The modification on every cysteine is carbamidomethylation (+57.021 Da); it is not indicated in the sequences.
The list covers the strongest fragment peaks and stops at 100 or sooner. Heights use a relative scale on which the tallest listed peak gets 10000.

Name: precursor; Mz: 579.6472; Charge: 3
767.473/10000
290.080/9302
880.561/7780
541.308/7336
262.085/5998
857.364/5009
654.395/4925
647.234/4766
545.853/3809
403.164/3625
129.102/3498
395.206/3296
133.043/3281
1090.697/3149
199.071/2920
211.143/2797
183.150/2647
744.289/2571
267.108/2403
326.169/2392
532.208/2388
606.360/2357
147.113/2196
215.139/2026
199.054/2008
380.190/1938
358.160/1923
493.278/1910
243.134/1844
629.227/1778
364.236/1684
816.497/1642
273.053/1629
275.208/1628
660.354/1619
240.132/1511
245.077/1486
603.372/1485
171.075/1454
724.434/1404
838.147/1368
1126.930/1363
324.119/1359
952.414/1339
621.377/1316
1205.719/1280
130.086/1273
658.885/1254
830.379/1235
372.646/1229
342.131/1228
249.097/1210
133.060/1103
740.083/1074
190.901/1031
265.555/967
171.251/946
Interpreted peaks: {"147.11": "y1+", "275.21": "y2+", "541.31": "y4+", "654.40": "y5+", "767.47": "y6+", "880.56": "y7+", "1090.70": "y9+", "545.85": "y9++", "1205.72": "y10+", "603.37": "y10++", "724.43": "y12++", "290.08": "b2+", "403.16": "b3+", "532.21": "b4+", "647.23": "b5+", "744.29": "b6+", "857.36": "b7+", "129.10": "y1-H2O+", "130.09": "y1-NH3+", "658.89": "y11-H2O++", "629.23": "b5-H2O+", "133.04": "a1+", "262.09": "a2+", "183.15": "int(PL-CO)", "211.14": "int(PL)", "215.14": "int(EL-CO)", "243.13": "int(EL)", "245.08": "int(ED)", "249.10": "int(HE-H2O)", "267.11": "int(HE)", "324.12": "int(EDP-H2O)", "326.17": "int(DPL)", "342.13": "int(EDP)", "358.16": "int(LED)", "364.24": "int(LIH)", "380.19": "int(IHE)", "395.21": "int(HEK)", "493.28": "int(LIHE)"}
Candidates: {"CELEDPLILIHEKK": "99%"}
Elemental formula: C77H129N19O24S
Monoisotopic mass: 1735.9179 Da
Precursor error: +1.1 ppm
Share of listed intensity explained: 81%
Observed mass: 1735.920 Da

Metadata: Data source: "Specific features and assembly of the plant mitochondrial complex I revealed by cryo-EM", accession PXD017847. Sample organism: Brassica oleracea var. botrytis. The mass spectrometer used for acquisition was Q Exactive.